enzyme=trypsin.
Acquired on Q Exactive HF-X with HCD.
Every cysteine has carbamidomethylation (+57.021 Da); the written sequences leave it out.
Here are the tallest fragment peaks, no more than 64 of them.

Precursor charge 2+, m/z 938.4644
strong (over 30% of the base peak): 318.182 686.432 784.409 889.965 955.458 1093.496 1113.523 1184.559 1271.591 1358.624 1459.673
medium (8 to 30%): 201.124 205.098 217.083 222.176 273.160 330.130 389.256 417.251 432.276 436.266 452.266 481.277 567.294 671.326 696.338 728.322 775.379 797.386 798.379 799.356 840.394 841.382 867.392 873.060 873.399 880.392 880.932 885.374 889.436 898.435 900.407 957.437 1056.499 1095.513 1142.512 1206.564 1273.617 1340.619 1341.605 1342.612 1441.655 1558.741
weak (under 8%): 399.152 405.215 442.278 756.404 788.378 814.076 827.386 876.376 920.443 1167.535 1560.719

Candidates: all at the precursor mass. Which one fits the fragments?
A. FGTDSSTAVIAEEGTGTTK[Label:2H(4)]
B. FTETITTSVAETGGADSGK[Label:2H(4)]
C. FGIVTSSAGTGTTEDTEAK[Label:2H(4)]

Option: C; peptide: FGIVTSSAGTGTTEDTEAK[Label:2H(4)]. Per candidate, the matched b and y ions number 1 for A, 1 for B and 17 for C.

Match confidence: 0.99
Labelled peaks: {"201.12": "internal VT", "205.10": "b2", "217.08": "internal DT", "222.18": "y2", "318.18": "b3", "389.26": "a4", "417.25": "b4", "452.27": "y4", "567.29": "y5", "696.34": "y6", "797.39": "y7", "898.44": "y8", "955.46": "y9", "1056.50": "y10", "1095.51": "y11-H2O", "1113.52": "y11", "1167.54": "y12-NH3", "1184.56": "y12", "1271.59": "y13", "1340.62": "y14-H2O", "1341.61": "y14-NH3", "1342.61": "y14-NH3 13C", "1358.62": "y14", "1441.66": "y15-H2O", "1459.67": "y15", "1558.74": "y16"}